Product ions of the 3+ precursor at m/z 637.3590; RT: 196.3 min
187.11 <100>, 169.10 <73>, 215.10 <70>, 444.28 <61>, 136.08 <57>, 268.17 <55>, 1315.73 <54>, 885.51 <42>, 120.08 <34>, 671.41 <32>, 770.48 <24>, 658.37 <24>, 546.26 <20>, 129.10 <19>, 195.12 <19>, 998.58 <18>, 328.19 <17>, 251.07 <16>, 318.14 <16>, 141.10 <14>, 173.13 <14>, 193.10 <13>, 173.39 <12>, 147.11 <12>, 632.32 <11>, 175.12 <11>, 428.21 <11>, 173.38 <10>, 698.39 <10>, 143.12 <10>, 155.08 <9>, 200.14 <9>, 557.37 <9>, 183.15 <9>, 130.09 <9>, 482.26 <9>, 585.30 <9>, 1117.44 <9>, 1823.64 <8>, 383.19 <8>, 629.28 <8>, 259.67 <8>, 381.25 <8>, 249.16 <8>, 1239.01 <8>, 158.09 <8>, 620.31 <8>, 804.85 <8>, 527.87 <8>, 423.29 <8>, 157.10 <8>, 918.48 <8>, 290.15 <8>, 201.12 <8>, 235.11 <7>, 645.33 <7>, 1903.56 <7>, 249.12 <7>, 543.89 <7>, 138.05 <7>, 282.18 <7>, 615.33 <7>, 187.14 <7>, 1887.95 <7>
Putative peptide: DVLPAVPGYLDVNLPSLK 0.99
Modified residues: none | Monoisotopic mass: 1909.0561 Da | Precursor error: -0.5 ppm | Matched intensity: 68% | Bonds covered: 10 of 17 | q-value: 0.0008 | Order taken from the database: D1-V2, P4-V6, P7-Y9, P15-L17
Peaks accounted for: 129.10: y1-H2O, 130.09: y1-NH3, 136.08: immonium Y, 141.10: int PA-CO, 147.11: y1, 155.08: int PG, 169.10: int PA, 173.13: int SL-CO, 187.11: a2, 201.12: int SL, 215.10: b2, 268.17: int PAV, 282.18: int LPA, 318.14: int PGY, 328.19: b3, 381.25: int VLPA, 444.28: y4, 546.26: int PGYLD, 557.37: y5, 585.30: int PAVPGY, 645.33: int PGYLDV, 658.37: y12(2+), 671.41: y6, 770.48: y7, 885.51: y8, 998.58: y9, 1315.73: y12

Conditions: The digesting enzyme was trypsin. Spectra were acquired by HCD fragmentation; the instrument was Orbitrap Fusion.